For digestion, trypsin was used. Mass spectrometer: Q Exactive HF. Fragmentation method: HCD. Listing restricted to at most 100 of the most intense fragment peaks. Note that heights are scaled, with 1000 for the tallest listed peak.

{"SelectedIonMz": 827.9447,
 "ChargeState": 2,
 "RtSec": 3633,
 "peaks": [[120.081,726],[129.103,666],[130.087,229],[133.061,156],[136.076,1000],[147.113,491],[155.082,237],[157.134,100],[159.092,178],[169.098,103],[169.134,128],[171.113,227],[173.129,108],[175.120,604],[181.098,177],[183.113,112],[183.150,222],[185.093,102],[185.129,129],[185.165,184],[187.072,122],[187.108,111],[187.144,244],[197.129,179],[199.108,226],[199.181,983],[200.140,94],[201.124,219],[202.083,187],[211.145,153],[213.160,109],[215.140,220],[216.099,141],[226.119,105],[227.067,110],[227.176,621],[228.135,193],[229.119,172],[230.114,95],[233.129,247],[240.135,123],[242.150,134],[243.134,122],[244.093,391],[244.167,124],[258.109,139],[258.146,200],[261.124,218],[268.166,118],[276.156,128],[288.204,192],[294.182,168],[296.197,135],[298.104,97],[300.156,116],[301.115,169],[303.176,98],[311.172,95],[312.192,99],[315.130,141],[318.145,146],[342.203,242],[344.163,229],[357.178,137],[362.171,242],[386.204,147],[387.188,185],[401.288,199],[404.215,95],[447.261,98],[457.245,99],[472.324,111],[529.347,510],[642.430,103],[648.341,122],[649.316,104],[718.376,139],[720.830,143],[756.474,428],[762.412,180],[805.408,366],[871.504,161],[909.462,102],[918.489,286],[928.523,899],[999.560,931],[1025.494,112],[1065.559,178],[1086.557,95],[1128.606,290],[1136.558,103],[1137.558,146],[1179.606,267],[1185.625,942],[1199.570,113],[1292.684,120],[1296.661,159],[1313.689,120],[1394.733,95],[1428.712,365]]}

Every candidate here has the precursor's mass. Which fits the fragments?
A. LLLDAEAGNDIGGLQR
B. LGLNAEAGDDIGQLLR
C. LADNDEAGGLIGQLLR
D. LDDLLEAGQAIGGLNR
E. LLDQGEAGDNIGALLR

It is E, LLDQGEAGDNIGALLR. b and y ions matched to peaks: 4 for A, 5 for B, 6 for C, 2 for D and 16 for E.

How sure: very high
Labelled peaks: y(1) (175.120), y(2) (288.204), y(3) (401.288), y(4) (472.324), y(5) (529.347), y(6) (642.430), y(7) (756.474), y(8) (871.504), y(9) (928.523), y(10) (999.560), y(11) (1128.606), y(12) (1185.625), y(13) (1313.689), y(14) (1428.712), b(2) (227.176), b(3) (342.203), y(13)-NH3 (1296.661), y(13)-H2O^2+ (648.341), a(2) (199.181), internal IGA (242.150), internal AGD (244.093), internal GEA (258.109), internal DQG (301.115), internal QGE (315.130), internal LDQ (357.178)